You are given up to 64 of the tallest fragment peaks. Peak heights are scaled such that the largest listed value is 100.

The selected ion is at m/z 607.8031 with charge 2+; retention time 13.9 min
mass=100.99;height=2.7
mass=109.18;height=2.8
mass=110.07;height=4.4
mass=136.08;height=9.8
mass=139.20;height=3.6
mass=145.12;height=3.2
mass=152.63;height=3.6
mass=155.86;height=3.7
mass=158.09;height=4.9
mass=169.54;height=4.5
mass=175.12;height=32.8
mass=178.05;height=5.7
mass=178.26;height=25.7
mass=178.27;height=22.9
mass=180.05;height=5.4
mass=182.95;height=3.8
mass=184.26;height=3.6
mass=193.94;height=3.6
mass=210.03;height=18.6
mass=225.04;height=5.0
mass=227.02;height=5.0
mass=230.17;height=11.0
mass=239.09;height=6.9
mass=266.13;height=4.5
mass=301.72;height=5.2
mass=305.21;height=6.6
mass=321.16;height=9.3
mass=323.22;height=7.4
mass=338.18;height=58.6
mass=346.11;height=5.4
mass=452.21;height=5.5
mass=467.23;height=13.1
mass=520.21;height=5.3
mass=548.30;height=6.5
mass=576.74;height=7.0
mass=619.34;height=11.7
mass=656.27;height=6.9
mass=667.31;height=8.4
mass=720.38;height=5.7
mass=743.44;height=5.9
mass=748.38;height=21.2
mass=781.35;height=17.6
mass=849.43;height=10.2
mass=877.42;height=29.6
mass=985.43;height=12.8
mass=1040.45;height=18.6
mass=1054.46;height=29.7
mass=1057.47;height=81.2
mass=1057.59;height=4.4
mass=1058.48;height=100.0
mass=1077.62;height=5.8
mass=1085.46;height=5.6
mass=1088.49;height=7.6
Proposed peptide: (tmtpro)-ENAEEYR - 0.99
Modifications: a TMTpro tag on the N-terminus
Calculated mass: 1213.5900 Da
Mass error: +1.4 ppm
Matched intensity: 35%
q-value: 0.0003
Species: Mus musculus
Observed mass: 1213.592 Da
Residues whose order the peaks leave open: none
Peak labels: y2 (338.18); y1 (175.12); b5 (877.42); b4 (748.38); y6 (781.35); y3 (467.23); b3 (619.34); a5 (849.43); Imm-Y (136.08); y2-NH3 (321.16); y5 (667.31); intact tag (305.21); b2 (548.30); a4 (720.38); y1-NH3 (158.09)

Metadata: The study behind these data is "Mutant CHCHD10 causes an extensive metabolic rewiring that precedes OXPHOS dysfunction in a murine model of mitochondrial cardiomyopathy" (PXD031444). Origin (species): Mus musculus. Recorded for this sample: material: heart. The peptides come from proteins digested with trypsin. Which instrument and fragmentation? Orbitrap Fusion Lumos and HCD.